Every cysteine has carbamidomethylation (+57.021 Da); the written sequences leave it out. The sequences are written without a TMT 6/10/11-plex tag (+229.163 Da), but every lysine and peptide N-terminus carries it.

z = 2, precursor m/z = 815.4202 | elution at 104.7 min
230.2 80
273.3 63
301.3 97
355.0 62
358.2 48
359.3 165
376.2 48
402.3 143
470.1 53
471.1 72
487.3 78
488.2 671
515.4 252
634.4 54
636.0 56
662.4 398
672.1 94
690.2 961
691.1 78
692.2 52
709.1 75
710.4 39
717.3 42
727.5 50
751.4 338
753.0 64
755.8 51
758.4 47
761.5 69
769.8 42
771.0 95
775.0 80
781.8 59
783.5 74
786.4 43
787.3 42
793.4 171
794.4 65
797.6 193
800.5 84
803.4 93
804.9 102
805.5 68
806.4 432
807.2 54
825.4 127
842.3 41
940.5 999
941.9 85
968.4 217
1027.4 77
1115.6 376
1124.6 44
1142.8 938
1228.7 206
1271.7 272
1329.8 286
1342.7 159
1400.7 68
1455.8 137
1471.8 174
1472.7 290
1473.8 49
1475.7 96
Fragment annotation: [(359.3, "y3"), (488.2, "y4"), (690.2, "y6"), (805.5, "y7"), (968.4, "y8"), (1115.6, "y9"), (1228.7, "y10"), (1329.8, "y11"), (301.3, "b1"), (402.3, "b2"), (515.4, "b3"), (662.4, "b4"), (825.4, "b5"), (940.5, "b6"), (1027.4, "b7"), (1142.8, "b8"), (1271.7, "b9"), (1342.7, "b10"), (1455.8, "b11"), (1124.6, "b8-H2O"), (273.3, "a1"), (487.3, "a3"), (634.4, "a4"), (797.6, "a5"), (806.4, "precursor-H2O++"), (691.1, "y6 iso1")]
Sequences that fit:
- ATLFYDSDEALR (prob. 0.99)
PTMs: only the fixed ones | Formula: C70[13C]4H113N16[15N]O24 | Bond coverage: 11 of 11 | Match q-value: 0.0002 | Protein match: Cation channel sperm-associated protein subunit gamma (PAPYR_3365, A0ABQ8UQN5) | Location: 611-622 | Neutral mass: 1628.826 Da | Residues whose order the peaks leave open: none

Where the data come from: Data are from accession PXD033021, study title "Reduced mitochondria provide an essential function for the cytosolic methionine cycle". The sample analysed here came from Paratrimastix pyriformis. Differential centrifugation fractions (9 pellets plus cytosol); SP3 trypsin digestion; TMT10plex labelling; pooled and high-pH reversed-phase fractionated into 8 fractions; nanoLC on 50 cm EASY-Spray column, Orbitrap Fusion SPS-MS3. Conditions of this sample: material: cells; tmt channels: differential centrifugation subcellular fractions (LOPIT). The digest was prepared with trypsin. Instrument: Orbitrap Fusion; fragmentation: CID. Fragments were measured at unit resolution, so match them within 0.5 m/z.